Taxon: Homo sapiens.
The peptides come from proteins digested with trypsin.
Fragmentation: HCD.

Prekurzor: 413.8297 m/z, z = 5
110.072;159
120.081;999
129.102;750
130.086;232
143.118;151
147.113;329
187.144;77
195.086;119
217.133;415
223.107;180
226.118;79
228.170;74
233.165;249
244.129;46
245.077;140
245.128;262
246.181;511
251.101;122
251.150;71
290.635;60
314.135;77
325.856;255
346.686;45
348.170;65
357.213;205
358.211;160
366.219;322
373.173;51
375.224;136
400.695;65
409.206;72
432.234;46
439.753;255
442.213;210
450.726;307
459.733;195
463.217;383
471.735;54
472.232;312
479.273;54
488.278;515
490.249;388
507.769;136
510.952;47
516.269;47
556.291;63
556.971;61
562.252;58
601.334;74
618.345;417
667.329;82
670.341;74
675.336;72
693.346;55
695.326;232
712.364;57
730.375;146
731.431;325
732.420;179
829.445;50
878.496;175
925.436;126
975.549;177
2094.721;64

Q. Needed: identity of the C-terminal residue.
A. That is lysine (K).

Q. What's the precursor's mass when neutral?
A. 2064.112 Da [(m/z − 1.00728) × 5].

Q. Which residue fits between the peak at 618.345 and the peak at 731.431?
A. Subtraction gives 113.086, which matches the residue mass of leucine or isoleucine (L/I) (113.084).

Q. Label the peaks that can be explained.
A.
147.113 → y1 +K
246.181 → y2 +V
375.224 → y3 +E
490.249 → y4 +D
618.345 → y5 +K
731.431 → y6 +L
366.219 → y6++
878.496 → y7 +F
439.753 → y7++
975.549 → y8 +P
488.278 → y8++
325.856 → y8+++
510.952 → y13+++
129.102 → y1-H2O
130.086 → y1-NH3
228.170 → y2-H2O
357.213 → y3-H2O
479.273 → y8-H2O++
195.086 → HG internal
217.133 → PF-CO internal
244.129 → KD internal
245.077 → DE internal
245.128 → PF internal
251.150 → LH internal
358.211 → LPF internal
373.173 → KDE internal
601.334 → PFLKD internal
730.375 → PFLKDE internal
110.072 → immonium H
120.081 → immonium F

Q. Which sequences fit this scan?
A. NGLLHGHFTLPFLKDEVK (secure)

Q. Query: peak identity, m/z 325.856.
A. Assignment for m/z 325.856: y8+++, i.e. the last 8 residues (PFLKDEVK), charge 3+.